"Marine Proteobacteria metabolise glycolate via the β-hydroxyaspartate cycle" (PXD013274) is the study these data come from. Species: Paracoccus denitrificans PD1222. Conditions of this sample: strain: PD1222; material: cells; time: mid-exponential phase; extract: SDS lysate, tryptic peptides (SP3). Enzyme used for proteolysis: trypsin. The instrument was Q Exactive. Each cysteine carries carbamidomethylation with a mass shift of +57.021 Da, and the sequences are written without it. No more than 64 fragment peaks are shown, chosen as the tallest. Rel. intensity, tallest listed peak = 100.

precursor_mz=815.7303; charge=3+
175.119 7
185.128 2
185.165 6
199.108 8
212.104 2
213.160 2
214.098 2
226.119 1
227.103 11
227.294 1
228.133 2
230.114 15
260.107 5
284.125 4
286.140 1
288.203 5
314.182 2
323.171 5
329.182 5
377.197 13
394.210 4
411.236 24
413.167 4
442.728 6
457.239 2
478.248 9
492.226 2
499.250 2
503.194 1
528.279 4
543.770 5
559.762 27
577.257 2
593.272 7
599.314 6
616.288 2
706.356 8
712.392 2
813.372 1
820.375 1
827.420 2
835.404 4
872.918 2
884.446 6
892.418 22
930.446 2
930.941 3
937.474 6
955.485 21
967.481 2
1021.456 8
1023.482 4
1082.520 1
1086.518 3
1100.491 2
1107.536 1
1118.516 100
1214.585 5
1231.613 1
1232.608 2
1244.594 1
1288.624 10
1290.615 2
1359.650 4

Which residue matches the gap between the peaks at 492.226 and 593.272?
They sit 101.046 apart, and that matches threonine (T) (residue mass 101.048).

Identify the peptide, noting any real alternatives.
- TQVQAALDGAMAGLPEGELTDAMR (confidence 0.99)

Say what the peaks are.
175.119,y1
185.128,internal AL
199.108,internal PE-CO
212.104,b2-H2O
227.103,internal PE
228.133,internal QV
230.114,b2
260.107,internal GAM
284.125,internal PEG
286.140,internal LDG
329.182,b3
377.197,y3
413.167,internal PEGE
457.239,b4
492.226,y4
528.279,b5
559.762,y10++
593.272,y5
599.314,b6
706.356,y6
712.392,b7
827.420,b8
835.404,y7
884.446,b9
892.418,y8
937.474,b10-H2O
955.485,b10
1021.456,y9
1086.518,b11
1100.491,y10-H2O
1118.516,y10
1214.585,b13
1231.613,y11
1232.608,y11 isotope
1288.624,y12
1359.650,y13